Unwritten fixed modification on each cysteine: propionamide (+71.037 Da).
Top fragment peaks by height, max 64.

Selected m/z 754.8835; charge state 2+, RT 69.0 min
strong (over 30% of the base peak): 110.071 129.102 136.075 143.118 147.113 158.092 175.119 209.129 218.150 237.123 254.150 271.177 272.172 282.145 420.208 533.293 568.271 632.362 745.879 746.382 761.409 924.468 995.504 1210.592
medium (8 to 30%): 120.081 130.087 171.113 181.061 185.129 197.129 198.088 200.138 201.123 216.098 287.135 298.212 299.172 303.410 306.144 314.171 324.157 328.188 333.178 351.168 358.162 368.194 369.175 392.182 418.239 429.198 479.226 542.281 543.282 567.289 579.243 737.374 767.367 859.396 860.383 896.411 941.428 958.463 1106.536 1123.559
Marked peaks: -
Likeliest peptide: no confident match
Observed mass: 1507.752 Da

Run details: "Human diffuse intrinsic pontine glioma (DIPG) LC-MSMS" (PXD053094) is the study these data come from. The sample was sourced from Homo sapiens. Sample details: material: anti-Flag immunoprecipitate from whole-cell lysate; extract: Flag affinity pull-down, SDS-PAGE gel bands. The enzyme used for digestion was trypsin. Mass spectrometer: Q Exactive HF. Fragmentation method: HCD.